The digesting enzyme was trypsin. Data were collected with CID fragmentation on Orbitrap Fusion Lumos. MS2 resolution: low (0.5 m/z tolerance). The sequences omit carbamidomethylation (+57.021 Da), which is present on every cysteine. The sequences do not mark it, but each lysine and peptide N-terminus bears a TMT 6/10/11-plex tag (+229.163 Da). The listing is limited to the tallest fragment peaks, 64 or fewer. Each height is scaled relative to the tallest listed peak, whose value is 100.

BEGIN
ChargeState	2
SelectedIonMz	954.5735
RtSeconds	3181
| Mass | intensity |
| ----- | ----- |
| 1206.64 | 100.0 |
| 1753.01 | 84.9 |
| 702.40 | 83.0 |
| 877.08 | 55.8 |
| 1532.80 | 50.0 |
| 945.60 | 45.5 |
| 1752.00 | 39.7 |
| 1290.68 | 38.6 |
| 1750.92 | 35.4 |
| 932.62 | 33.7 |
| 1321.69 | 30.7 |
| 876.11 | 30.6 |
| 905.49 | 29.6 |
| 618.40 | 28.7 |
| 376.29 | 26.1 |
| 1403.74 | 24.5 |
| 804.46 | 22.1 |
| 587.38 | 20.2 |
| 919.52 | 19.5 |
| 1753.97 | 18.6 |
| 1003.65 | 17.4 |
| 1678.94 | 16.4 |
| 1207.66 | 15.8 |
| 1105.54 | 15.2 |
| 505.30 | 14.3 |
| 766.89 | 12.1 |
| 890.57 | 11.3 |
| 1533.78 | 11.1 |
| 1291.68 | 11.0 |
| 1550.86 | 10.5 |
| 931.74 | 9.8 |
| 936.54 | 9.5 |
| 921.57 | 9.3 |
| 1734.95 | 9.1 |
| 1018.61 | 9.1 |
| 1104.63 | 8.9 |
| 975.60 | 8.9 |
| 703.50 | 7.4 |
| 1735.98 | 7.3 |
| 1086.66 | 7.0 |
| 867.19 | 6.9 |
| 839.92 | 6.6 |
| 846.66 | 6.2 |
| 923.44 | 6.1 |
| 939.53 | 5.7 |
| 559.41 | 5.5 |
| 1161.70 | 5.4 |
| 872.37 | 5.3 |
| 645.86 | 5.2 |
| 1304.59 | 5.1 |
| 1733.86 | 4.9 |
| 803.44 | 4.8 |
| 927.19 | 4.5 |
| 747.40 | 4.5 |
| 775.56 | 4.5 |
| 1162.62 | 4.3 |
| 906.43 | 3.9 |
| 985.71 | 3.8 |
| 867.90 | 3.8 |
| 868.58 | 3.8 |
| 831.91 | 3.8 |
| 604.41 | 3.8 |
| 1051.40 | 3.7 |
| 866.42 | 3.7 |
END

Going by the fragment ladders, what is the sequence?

Precursor (2+) at m/z 954.5735: neutral mass 1907.132 Da.

y series (read from the C-terminus; start 19.018, water plus a proton):
y1 376.29: +357.27 = K(+229.16)
y2 505.30: +129.01 = E
y3 618.40: +113.10 = L/I
y4 747.40: +129.00 = E
y5 804.46: +57.06 = G
y6 905.49: +101.03 = T
y7 1018.61: +113.12 = L/I
y8 1105.54: +86.93 = S
y9 1206.64: +101.10 = T
y10 1321.69: +115.05 = D
What remains between the final y ion and the whole peptide (MH+)? 586.45 = K(+229.16) with the terminal +229.16

With a proton (1.007) as the starting point, the b ladder from the N-terminus reads:
b1 587.38: +586.37 = K(+229.16) with the terminal +229.16
b2 702.40: +115.02 = D
b3 803.44: +101.04 = T
b4 890.57: +87.13 = S
b5 1003.65: +113.08 = L/I
b6 1104.63: +100.98 = T
b7 1161.70: +57.07 = G
b8 1290.68: +128.98 = E
b9 1403.74: +113.06 = L/I
b10 1532.80: +129.06 = E
Remaining mass between the last b ion and MH+ - H2O: 357.33 = K(+229.16)

KDTSITGELEK matches; calculated mass 1907.118 Da. The mass differences alone cannot distinguish L from I.

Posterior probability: 99%
Labelled peaks:
* 1206.64 = y9
* 702.40 = b2
* 1532.80 = b10
* 945.60 = precursor-H2O^2+
* 1290.68 = b8
* 1321.69 = y10
* 905.49 = y6
* 618.40 = y3
* 376.29 = y1
* 1403.74 = b9
* 804.46 = y5
* 587.38 = b1
* 1003.65 = b5
* 1207.66 = y9 isotope
* 1105.54 = y8
* 505.30 = y2
* 766.89 = b10^2+
* 890.57 = b4
* 1533.78 = b10 isotope
* 1291.68 = b8 isotope
* 1018.61 = y7
* 1104.63 = b6
* 975.60 = a5
* 703.50 = b2 isotope
* 1086.66 = b6-H2O
* 559.41 = a1
* 1161.70 = b7
* 872.37 = b4-H2O
* 645.86 = b8^2+
* 1304.59 = y10-NH3
* 803.44 = b3
* 747.40 = y4
* 775.56 = a3
* 1162.62 = b7 isotope
* 906.43 = y6 isotope
* 985.71 = b5-H2O